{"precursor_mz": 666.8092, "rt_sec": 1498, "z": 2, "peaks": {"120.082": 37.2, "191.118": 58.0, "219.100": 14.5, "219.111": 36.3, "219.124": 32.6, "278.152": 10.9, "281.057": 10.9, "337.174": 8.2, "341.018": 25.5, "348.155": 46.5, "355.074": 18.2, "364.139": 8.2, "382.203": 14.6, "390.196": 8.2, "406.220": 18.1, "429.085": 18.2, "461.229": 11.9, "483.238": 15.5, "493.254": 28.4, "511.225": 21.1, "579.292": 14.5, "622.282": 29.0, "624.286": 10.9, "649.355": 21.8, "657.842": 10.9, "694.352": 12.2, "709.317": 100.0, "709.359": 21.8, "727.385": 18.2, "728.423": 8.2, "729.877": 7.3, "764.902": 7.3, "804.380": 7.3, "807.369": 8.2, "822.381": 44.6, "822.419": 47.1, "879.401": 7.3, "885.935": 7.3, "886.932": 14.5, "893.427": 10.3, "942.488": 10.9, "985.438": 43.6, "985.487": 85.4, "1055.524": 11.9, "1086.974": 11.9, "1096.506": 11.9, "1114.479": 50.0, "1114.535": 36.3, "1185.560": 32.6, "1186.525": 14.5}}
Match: FAEYLSESQMK (99%)
Modifications: none | Formula: C59H89N13O20S | Matched intensity: 43% | Cleavages seen: 8 of 10 | Precursor neutral mass: 1331.604 Da
Fragment matches: 120.082 = F immonium | 191.118 = a2 | 219.111 = b2 | 278.152 = y2 | 348.155 = b3 | 511.225 = b4 | 622.282 = y5 | 709.317 = y6 | 804.380 = y7-H2O | 822.381 = b7-H2O | 822.419 = y7 | 1096.506 = y9-H2O | 1185.560 = y10 | 1186.525 = b10

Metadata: The sample was prepared from Opisthorchis viverrini. Recorded for this sample: material: 120k extracellular vesicles from adult worm excretory/secretory products; medium: RPMI 1640 with 1% glucose; extract: surface peptides (trypsin shaving). The digestion used trypsin. Note that the instrument was TripleTOF 6600.